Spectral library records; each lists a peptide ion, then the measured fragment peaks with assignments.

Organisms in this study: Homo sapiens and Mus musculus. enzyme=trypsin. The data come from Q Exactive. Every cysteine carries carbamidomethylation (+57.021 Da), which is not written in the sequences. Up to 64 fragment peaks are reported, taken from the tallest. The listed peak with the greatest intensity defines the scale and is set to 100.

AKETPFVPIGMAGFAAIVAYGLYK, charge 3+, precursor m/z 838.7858
pico 120.0807 intens. 100 immonium F; pico 813.4492 intens. 58 y7; pico 136.0754 intens. 56 immonium Y;
pico 714.3796 intens. 46 y6; pico 997.5688 intens. 42 y9; pico 183.1488 intens. 39 PI-CO internal;
pico 773.4171 intens. 38 b7; pico 643.3447 intens. 36 y5; pico 245.1281 intens. 36 PF internal;
pico 129.1022 intens. 35 y1-H2O; pico 926.5321 intens. 34 y8; pico 480.2807 intens. 33 y4;
pico 1068.6110 intens. 32 y10; pico 310.1752 intens. 31 y2; pico 268.1648 intens. 27 PIG internal;
pico 104.0529 intens. 25 immonium M; pico 344.1951 intens. 22 PFV internal; pico 147.1125 intens. 20 y1;
pico 211.1434 intens. 17 PI internal; pico 1272.6971 intens. 16 y12; pico 178.0530 intens. 15;
pico 210.0246 intens. 14; pico 913.4988 intens. 13; pico 116.0705 intens. 13;
pico 200.1385 intens. 13 b2; pico 399.2050 intens. 13 PIGM internal; pico 1040.5822 intens. 12 b10;
pico 470.2413 intens. 12 PIGMA internal; pico 646.3421 intens. 12; pico 175.1191 intens. 12;
pico 745.3815 intens. 12; pico 217.1333 intens. 12 PF-CO internal; pico 674.3360 intens. 11;
pico 276.1328 intens. 11 AGF internal; pico 101.0712 intens. 11; pico 227.1752 intens. 11;
pico 177.1020 intens. 11 GF-CO internal; pico 755.4098 intens. 11 b7-H2O; pico 599.3542 intens. 11;
pico 199.1799 intens. 10; pico 759.4133 intens. 10; pico 228.1340 intens. 10;
pico 173.1280 intens. 10; pico 1299.6635 intens. 10 b13; pico 795.4187 intens. 9;
pico 1306.7880 intens. 9; pico 205.0966 intens. 9 GF internal; pico 334.1762 intens. 9 VAY internal;
pico 856.4778 intens. 9; pico 430.2291 intens. 8 b4; pico 285.1920 intens. 8;
pico 504.2796 intens. 8; pico 1215.6721 intens. 8 y11; pico 185.1644 intens. 8;
pico 157.1330 intens. 8 AI-CO internal; pico 857.4634 intens. 8; pico 171.1126 intens. 8 IG internal;
pico 371.2066 intens. 8; pico 201.1228 intens. 8; pico 600.3405 intens. 8;
pico 130.0861 intens. 8 y1-NH3; pico 702.3749 intens. 8; pico 185.1278 intens. 8 AI internal;
pico 1012.5573 intens. 7
Estimated confidence: firm, 99%

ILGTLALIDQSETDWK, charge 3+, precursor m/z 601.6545
pico 333.1908 intens. 100 y2; pico 199.1799 intens. 96 a2; pico 765.3373 intens. 81 y6;
pico 551.3541 intens. 69 b6-H2O; pico 1008.4227 intens. 68 y8; pico 569.3637 intens. 57 b6;
pico 456.2807 intens. 54; pico 549.2653 intens. 43 y4; pico 227.1746 intens. 43 b2;
pico 438.2702 intens. 42; pico 147.1124 intens. 42 y1; pico 159.0912 intens. 41 immonium W;
pico 254.1489 intens. 37 LGT-H2O internal; pico 120.0806 intens. 36; pico 343.1967 intens. 34 GTLA internal;
pico 244.0915 intens. 29 DQ internal; pico 664.4390 intens. 27 b7-H2O; pico 133.0608 intens. 27;
pico 129.1021 intens. 27 y1-H2O; pico 185.1278 intens. 26 LA internal; pico 678.3059 intens. 26 y5;
pico 101.0711 intens. 24 immonium Q; pico 272.1597 intens. 24 LGT internal; pico 876.3752 intens. 23 y7-NH3;
pico 682.4490 intens. 23 b7; pico 448.2144 intens. 23 y3; pico 1121.5087 intens. 21 y9;
pico 130.0861 intens. 20 y1-NH3; pico 298.2106 intens. 20 LAL internal; pico 217.0812 intens. 20 SE internal;
pico 428.2869 intens. 19; pico 102.0550 intens. 18 immonium E; pico 229.1173 intens. 18 ID internal;
pico 367.2317 intens. 18 b4-H2O; pico 541.3701 intens. 17 a6; pico 215.1378 intens. 16 TL internal;
pico 524.3409 intens. 16; pico 893.4005 intens. 15 y7; pico 325.1854 intens. 13;
pico 411.2567 intens. 13; pico 543.2018 intens. 13; pico 136.0752 intens. 12;
pico 201.1226 intens. 12 ID-CO internal; pico 316.1637 intens. 12 y2-NH3; pico 157.1330 intens. 12 LA-CO internal;
pico 660.4092 intens. 12; pico 990.4123 intens. 12 y8-H2O; pico 385.2417 intens. 12 b4;
pico 186.1237 intens. 11; pico 411.2966 intens. 11 LALI internal; pico 1234.5781 intens. 10;
pico 480.3181 intens. 10 b5-H2O; pico 523.3615 intens. 10; pico 973.3817 intens. 10;
pico 433.1575 intens. 10 SETD internal; pico 175.1189 intens. 9; pico 288.1690 intens. 9;
pico 875.3756 intens. 9; pico 243.1329 intens. 9; pico 654.4532 intens. 8 a7;
pico 197.1283 intens. 8 TL-H2O internal; pico 216.0970 intens. 8 y3-NH3++; pico 242.1850 intens. 8;
pico 227.0646 intens. 8
Estimated confidence: firm, 98%

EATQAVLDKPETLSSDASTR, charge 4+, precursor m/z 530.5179
pico 434.2345 intens. 100 y4; pico 549.2609 intens. 55 y5; pico 363.1976 intens. 53 y3;
pico 723.3247 intens. 51 y7; pico 636.2929 intens. 45 y6; pico 483.2177 intens. 43 b5-H2O;
pico 129.1021 intens. 42; pico 230.1131 intens. 29 TQ internal; pico 412.1808 intens. 25 b4-H2O;
pico 684.3557 intens. 22; pico 173.0915 intens. 22 a2; pico 175.1185 intens. 22 y1;
pico 501.2285 intens. 21 b5; pico 320.0189 intens. 21; pico 687.3062 intens. 20;
pico 301.1500 intens. 20 ATQ internal; pico 788.4146 intens. 17; pico 283.1397 intens. 15 ATQ-H2O internal;
pico 582.2866 intens. 15; pico 284.1213 intens. 15 b3-H2O; pico 394.1720 intens. 15;
pico 155.0812 intens. 14; pico 175.0712 intens. 14 SS internal; pico 666.3427 intens. 14;
pico 143.1174 intens. 14 AV-CO internal; pico 1163.5502 intens. 13 y11; pico 192.0145 intens. 13;
pico 227.1015 intens. 13 PE internal; pico 183.0761 intens. 13 b2-H2O; pico 276.1667 intens. 12 y2;
pico 203.0658 intens. 12 SD internal; pico 244.1280 intens. 12 DK internal; pico 328.1491 intens. 12 PET internal;
pico 178.0529 intens. 12; pico 157.0603 intens. 12 SS-H2O internal; pico 102.0551 intens. 11 a1;
pico 101.0712 intens. 11 immonium Q; pico 561.2855 intens. 10; pico 120.0805 intens. 10;
pico 705.3155 intens. 10 y7-H2O; pico 310.1381 intens. 10 y6-NH3++; pico 147.0761 intens. 10 SS-CO internal;
pico 171.1125 intens. 10 AV internal; pico 266.1115 intens. 10; pico 201.0869 intens. 9 b2;
pico 448.2041 intens. 9; pico 212.1024 intens. 9 TQ-H2O internal; pico 136.0753 intens. 9;
pico 887.4775 intens. 9; pico 618.2793 intens. 9 y6-H2O; pico 254.1490 intens. 8;
pico 600.2924 intens. 8 b6; pico 226.1176 intens. 8; pico 145.0967 intens. 8;
pico 438.2392 intens. 7; pico 119.0813 intens. 7; pico 123.9885 intens. 7;
pico 201.1230 intens. 7 LS internal; pico 158.0918 intens. 7 y1-NH3; pico 129.0656 intens. 7;
pico 259.1389 intens. 7 y2-NH3; pico 836.4302 intens. 7 y16-H2O++; pico 571.2710 intens. 7;
pico 783.4254 intens. 7
Estimated confidence: firm, 99%